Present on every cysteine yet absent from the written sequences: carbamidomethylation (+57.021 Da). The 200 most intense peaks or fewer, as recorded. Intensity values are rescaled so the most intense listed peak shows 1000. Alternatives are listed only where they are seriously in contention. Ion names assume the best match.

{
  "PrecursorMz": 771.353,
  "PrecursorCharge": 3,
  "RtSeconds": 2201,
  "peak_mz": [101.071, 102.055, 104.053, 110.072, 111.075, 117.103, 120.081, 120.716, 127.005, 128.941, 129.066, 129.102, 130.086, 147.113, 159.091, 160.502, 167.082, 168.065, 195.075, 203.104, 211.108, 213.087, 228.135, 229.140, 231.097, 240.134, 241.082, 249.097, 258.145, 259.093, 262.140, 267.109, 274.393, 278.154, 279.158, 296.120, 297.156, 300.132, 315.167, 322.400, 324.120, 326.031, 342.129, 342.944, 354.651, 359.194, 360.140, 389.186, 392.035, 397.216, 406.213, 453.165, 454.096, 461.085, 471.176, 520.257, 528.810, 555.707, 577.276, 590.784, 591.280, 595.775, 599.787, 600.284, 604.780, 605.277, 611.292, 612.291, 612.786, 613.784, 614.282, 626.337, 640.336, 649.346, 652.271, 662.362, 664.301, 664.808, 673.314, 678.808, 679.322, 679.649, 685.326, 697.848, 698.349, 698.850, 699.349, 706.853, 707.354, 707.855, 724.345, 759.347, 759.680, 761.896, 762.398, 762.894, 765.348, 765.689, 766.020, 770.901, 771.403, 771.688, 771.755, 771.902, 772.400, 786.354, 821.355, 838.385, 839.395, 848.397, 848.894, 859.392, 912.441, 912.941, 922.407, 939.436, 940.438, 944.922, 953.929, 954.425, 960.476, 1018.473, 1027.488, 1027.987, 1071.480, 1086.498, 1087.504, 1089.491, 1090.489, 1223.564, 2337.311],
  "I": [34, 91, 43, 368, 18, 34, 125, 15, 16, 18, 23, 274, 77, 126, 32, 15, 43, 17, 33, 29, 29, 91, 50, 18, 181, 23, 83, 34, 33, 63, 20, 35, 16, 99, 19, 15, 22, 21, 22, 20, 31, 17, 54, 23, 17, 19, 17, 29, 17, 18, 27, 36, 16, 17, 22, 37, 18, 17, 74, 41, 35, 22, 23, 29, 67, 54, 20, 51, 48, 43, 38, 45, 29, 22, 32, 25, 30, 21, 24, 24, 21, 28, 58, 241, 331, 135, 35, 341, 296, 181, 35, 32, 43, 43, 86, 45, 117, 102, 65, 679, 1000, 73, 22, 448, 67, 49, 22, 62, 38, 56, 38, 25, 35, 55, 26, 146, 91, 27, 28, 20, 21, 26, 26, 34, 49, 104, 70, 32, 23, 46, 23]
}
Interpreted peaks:
110.07	immonium H
129.10	y1-H2O+
231.10	a2+
939.44	y8+
147.11	y1+
120.08	immonium F
765.35	prec-H2O+++
1086.50	y9+
765.69	prec-H2O+++ M+1
278.15	y2+
940.44	y8+ M+1
102.06	a1+
241.08	b2-H2O+
130.09	y1-NH3+
577.28	y5+
1087.50	y9+ M+1
604.78	b10-H2O++
766.02	prec-H2O+++ M+2
259.09	b2+
838.39	y7+
685.33	y17+++
848.40	y14++
912.94	y15++ M+1
605.28	b10-H2O++ M+1
342.13	b3-H2O+
612.29	y10++
786.35	b13-NH3++
1071.48	b9-H2O+
1223.56	y10+
104.05	immonium M
839.40	y7+ M+1
848.89	y14++ M+1
520.26	y4+
267.11	EH internal
912.44	y15++
724.35	y6+
249.10	EH-H2O internal
1027.99	y17++ M+1
101.07	immonium Q
258.15	EK internal
1089.49	b9+
389.19	y3-NH3+
953.93	b16++
406.21	y3+
944.92	b16-H2O++
922.41	y8-NH3+
1027.49	y17++
1018.47	y17-H2O++
859.39	b14-H2O++
678.81	b11-NH3++
1090.49	b9+ M+1
240.13	EK-H2O internal
471.18	b4-H2O+
821.36	y7-NH3+
300.13	GNQ internal
954.43	b16++ M+1
279.16	y2+ M+1
359.19	TEK internal
111.08	immonium H M+1
360.14	b3+
First choice: EETEKTIEEHFTNFGNQMK, probability 99%
PTMs: none | Elemental formula: C99H150N26O36S | Calculated mass: 2311.0427 Da | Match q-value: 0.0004 | From protein: Apolipoprotein C-I (apoc1, A0A1S3N6L4) | Observed mass: 2311.037 Da | Termini: one end was not made by the enzyme

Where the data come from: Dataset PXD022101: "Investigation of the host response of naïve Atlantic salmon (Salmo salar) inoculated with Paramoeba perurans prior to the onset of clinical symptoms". The analysed material came from Salmo salar. Peptides were generated by digestion with trypsin. The peptide ions were fragmented by HCD; the mass spectrometer was Q Exactive.